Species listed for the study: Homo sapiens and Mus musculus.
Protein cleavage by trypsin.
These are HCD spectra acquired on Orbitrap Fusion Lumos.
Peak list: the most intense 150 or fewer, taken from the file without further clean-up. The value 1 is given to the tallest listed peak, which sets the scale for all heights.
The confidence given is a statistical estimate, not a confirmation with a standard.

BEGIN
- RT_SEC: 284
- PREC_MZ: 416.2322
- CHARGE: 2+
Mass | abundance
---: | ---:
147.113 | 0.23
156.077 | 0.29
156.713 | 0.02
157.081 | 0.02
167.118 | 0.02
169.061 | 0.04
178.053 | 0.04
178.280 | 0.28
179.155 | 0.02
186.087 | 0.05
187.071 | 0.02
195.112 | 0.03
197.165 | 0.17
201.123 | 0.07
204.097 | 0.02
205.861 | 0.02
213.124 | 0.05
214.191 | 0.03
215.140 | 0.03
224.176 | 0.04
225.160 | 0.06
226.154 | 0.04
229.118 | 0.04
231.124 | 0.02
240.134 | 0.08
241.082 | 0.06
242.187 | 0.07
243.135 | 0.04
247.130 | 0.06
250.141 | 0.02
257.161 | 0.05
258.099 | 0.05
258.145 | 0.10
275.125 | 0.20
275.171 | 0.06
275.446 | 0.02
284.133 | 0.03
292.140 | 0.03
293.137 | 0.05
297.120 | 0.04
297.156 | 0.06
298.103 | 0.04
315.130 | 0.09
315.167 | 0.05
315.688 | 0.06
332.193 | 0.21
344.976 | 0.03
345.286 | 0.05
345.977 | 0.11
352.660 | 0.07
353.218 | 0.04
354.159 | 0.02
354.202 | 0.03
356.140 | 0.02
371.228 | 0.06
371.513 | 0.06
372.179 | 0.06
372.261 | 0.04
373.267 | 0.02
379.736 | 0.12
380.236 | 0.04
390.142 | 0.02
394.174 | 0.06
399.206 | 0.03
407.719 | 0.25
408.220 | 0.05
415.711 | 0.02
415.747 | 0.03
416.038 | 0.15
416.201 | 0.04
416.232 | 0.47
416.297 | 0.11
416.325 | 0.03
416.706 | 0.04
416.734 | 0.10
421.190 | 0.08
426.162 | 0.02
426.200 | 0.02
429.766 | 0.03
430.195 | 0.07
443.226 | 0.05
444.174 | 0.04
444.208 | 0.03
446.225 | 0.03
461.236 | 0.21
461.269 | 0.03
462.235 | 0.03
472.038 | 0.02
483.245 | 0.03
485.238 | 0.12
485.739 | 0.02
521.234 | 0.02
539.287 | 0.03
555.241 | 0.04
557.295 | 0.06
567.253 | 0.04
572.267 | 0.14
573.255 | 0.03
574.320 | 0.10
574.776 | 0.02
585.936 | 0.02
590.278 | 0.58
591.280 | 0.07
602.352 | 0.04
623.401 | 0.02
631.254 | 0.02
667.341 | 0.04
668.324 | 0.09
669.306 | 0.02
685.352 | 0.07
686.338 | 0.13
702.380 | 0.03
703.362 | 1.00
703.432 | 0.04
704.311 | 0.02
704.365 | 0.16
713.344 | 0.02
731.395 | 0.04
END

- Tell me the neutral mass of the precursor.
  830.450 Da. Working: subtract the proton mass 1.00728 from the m/z, then multiply by 2.

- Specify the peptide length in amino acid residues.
  Number of residues: 7.

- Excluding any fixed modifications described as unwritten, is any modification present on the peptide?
  No modifications to list.

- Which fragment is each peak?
  147.113 → y(1) +K
275.171 → y(2) +Q
332.193 → y(3) +G
461.236 → y(4) +E
231.124 → y(4)^2
590.278 → y(5) +E
703.362 → y(6) +L
242.187 → b(2) +KL
371.228 → b(3) +E
557.295 → b(5) +EG
685.352 → b(6) +Q
257.161 → y(2)-18
258.145 → y(2)-17
315.167 → y(3)-17
443.226 → y(4)-18
444.208 → y(4)-17
572.267 → y(5)-18
573.255 → y(5)-17
686.338 → y(6)-17
224.176 → b(2)-18
225.160 → b(2)-17
353.218 → b(3)-18
354.202 → b(3)-17
483.245 → b(4)-17
539.287 → b(5)-18
667.341 → b(6)-18
668.324 → b(6)-17
214.191 → a(2)
407.719 → precursor-17^2
416.232 → precursor^2
169.061 → EG-18 internal
186.087 → GQ internal
187.071 → EG internal
215.140 → LE-28 internal
243.135 → LE internal
297.120 → EGQ-18 internal
315.130 → EGQ internal
372.179 → LEE internal
444.174 → EEGQ internal
408.220 → precursor-17^2+i
462.235 → y(4)+i
591.280 → y(5)+i
704.365 → y(6)+i

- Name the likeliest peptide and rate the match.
  KLEEGQK
Chance of being right: 0.99
Next best: nothing close